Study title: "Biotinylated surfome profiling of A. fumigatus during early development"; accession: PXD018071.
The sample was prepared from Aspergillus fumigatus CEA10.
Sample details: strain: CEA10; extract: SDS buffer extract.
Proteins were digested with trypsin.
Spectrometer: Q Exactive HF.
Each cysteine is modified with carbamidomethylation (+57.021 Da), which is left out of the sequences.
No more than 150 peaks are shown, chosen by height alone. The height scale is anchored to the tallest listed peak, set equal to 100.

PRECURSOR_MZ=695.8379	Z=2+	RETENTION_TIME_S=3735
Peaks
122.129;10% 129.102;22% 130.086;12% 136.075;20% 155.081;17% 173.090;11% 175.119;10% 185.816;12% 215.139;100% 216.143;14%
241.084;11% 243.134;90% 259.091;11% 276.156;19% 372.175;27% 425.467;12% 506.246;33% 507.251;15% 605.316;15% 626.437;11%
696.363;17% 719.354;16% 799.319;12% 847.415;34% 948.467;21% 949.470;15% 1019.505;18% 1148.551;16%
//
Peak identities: [(215.139, "a(2)"), (243.134, "b(2)"), (847.415, "y(8)"), (506.246, "y(4)"), (372.175, "b(3)"), (129.102, "y(1)-H2O"), (948.467, "y(9)"), (276.156, "y(2)"), (1019.505, "y(10)"), (155.081, "internal AT-H2O"), (1148.551, "y(11)"), (719.354, "y(6)"), (605.316, "y(5)"), (949.470, "y(9) isotope"), (507.251, "y(4) isotope"), (216.143, "a(2) isotope"), (130.086, "y(1)-NH3"), (241.084, "internal EE-H2O"), (259.091, "internal EE"), (173.090, "internal AT")]
Possible peptides: {"IEEATGANVTEEK": 0.99}
Chemical formula: C57H95N15O25 | Intensity explained: 83% | Cleavages seen: 8 of 12 | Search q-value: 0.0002 | Species: Aspergillus fumigatus | Measured neutral mass: 1389.661 Da | Order taken from the database: I1-E2, G6-A7, T10-E11, E12-K13